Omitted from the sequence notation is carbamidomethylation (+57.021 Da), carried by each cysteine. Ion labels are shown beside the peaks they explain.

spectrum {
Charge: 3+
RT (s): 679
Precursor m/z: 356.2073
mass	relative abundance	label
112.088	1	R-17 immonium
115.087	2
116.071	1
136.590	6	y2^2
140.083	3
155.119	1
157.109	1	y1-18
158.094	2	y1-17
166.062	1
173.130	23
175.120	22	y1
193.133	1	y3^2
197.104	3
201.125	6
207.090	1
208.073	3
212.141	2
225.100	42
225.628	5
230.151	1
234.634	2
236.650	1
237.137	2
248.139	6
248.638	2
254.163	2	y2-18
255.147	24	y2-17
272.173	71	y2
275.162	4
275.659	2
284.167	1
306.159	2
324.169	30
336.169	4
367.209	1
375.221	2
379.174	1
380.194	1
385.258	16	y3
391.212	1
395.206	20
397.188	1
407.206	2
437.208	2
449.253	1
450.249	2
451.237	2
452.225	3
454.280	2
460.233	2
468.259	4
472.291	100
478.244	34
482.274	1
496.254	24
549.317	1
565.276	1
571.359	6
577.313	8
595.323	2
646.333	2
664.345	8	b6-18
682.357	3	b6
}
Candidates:
1. TTPVWPIPR (confidence 60%)
2. something unlisted (confidence 40%)
Observed mass: 1065.600 Da

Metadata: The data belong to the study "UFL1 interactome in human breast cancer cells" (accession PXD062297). This sample is of Homo sapiens origin. Recorded for this sample: strain: MDA-MB-231; material: cells; genotype: stable expression of Flag-UFL1; treatment: MG132; anti-Flag pull-down of Flag-UFL1; time: 6 h MG132; extract: anti-Flag immunoprecipitate, in-gel tryptic digest. Protease used: trypsin. Acquisition details: instrument Q Exactive, fragmentation HCD.